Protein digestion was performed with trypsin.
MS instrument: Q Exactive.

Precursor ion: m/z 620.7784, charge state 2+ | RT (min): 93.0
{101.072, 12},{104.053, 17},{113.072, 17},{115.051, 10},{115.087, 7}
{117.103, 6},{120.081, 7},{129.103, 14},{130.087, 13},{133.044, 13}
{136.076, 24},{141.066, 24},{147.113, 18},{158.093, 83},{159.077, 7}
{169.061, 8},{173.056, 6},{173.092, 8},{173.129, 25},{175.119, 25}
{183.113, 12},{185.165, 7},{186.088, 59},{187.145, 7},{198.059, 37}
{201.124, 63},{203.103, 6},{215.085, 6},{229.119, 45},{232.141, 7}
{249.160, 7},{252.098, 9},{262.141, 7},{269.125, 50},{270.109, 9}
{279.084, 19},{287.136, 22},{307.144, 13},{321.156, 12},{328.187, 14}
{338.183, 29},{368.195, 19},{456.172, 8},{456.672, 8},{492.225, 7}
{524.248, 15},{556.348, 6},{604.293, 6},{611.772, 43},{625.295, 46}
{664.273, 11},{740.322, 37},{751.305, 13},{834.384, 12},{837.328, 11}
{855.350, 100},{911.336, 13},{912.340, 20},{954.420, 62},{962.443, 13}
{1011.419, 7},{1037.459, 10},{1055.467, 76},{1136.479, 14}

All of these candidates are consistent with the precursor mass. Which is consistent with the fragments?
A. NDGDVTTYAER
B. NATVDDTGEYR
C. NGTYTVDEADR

(B)
The b and y ion matches total 1 for A, 10 for B and 1 for C.

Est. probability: 99%
Ions assigned: imm(Y) at 136.076; internal-TG-H2O at 141.066; a(2) at 158.093; internal-TG at 159.077; b(2)-NH3 at 169.061; internal-AT at 173.092; internal-TV-CO at 173.129; y(1) at 175.119; internal-TV-H2O at 183.113; b(2) at 186.088; internal-TV at 201.124; b(3)-H2O at 269.125; b(3)-NH3 at 270.109; b(3) at 287.136; y(2)-NH3 at 321.156; y(2) at 338.183; b(4)-H2O at 368.195; y(4) at 524.248; parent-H2O^2+ at 611.772; y(5) at 625.295; y(6) at 740.322; y(7) at 855.350; y(8) at 954.420; y(9)-H2O at 1037.459; y(9) at 1055.467